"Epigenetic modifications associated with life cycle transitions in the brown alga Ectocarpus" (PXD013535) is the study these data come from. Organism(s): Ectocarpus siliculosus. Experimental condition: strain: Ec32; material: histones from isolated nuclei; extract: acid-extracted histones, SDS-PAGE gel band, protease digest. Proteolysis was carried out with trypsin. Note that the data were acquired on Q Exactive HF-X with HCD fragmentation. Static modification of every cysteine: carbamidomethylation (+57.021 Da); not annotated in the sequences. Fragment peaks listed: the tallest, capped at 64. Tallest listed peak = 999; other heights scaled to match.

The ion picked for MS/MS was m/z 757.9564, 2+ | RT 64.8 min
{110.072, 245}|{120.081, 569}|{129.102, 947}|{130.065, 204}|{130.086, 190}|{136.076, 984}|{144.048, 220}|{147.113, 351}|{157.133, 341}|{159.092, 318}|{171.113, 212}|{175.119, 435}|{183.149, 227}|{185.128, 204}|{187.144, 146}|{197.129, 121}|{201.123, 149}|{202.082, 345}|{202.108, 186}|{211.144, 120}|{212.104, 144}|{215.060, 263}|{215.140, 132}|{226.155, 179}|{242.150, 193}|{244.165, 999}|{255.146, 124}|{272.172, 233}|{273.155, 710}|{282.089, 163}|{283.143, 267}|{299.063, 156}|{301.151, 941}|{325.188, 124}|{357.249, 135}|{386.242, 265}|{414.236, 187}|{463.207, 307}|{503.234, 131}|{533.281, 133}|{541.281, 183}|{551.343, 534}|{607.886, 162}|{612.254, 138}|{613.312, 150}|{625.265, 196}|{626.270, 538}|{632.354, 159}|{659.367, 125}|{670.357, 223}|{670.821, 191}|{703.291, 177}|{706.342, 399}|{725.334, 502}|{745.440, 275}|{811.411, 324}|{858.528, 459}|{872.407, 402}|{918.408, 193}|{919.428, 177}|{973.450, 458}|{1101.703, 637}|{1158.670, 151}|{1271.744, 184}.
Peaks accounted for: 147.113 (y(1)); 244.165 (y(2)); 357.249 (y(3)); 551.343 (y(10) 2+); 607.886 (y(11) 2+); 202.082 (b(3)); 301.151 (b(4)); 414.236 (b(5)); 1158.670 (b(12)); 1271.744 (b(13)); 129.102 (y(1)-H2O); 130.086 (y(1)-NH3); 226.155 (y(2)-H2O); 283.143 (b(4)-H2O); 273.155 (a(4)); 386.242 (a(5)); 325.188 (LPN internal); 533.281 (PNIHA internal); 632.354 (PNIHAV internal); 110.072 (immonium H)
Sequence: SGGVLPNIHAVLLPK
Confidence: fairly confident
Calculated mass: 1513.8980 Da | Precursor mass error: +0.1 ppm | Explained intensity: 37% | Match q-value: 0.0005 | Specificity: one end was not made by the enzyme | Order not fixed by the main ion series: S1-G3, P6-L12